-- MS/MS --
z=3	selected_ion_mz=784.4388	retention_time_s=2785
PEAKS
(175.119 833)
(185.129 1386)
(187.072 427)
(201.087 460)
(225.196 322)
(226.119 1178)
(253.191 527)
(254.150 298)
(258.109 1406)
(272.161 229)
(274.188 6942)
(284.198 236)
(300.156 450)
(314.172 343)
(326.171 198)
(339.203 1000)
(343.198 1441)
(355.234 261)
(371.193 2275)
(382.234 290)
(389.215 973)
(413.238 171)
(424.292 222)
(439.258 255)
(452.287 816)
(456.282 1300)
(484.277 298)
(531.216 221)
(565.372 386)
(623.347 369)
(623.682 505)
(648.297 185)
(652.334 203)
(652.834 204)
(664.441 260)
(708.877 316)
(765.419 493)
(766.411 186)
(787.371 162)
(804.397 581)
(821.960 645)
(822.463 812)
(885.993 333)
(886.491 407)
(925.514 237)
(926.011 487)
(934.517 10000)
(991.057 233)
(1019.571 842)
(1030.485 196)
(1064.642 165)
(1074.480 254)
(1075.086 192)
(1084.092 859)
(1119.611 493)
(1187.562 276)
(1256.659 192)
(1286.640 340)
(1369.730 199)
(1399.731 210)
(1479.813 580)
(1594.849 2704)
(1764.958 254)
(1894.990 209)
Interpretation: IAEGIPQLLIVLTADRSGDDVR [0.99]
Modified residues: none
Elemental formula: C102H175N29O34
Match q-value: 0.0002
Peak assignments: 175.119: y1 | 185.129: b2 | 187.072: internal EG | 201.087: internal AE | 226.119: internal PQ | 258.109: internal AEG | 274.188: y2 | 300.156: internal EGI | 314.172: b3 | 339.203: internal IPQ | 343.198: a4 | 355.234: internal QLL | 371.193: b4 | 389.215: y3 | 452.287: internal IPQL | 456.282: a5 | 484.277: b5 | 565.372: internal PQLLI | 648.297: y6 | 652.334: y12++ | 652.834: y12++ 13C | 664.441: internal PQLLIV | 708.877: y13++ | 765.419: y14++ | 787.371: y7-NH3 | 804.397: y7 | 821.960: y15++ | 822.463: y15++ 13C | 885.993: y16++ | 886.491: y16++ 13C | 925.514: y17-H2O++ | 926.011: y17-NH3++ | 934.517: y17++ | 991.057: y18++ | 1019.571: y19++ | 1074.480: y10-NH3 | 1075.086: y20-H2O++ | 1084.092: y20++ | 1119.611: y21++ | 1187.562: y11-NH3 | 1286.640: y12-NH3 | 1399.731: y13-NH3

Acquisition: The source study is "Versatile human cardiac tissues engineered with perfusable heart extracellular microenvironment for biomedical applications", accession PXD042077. The sample derives from Sus scrofa domesticus. Digestion protease: trypsin. Instrument: Q Exactive HF, HCD.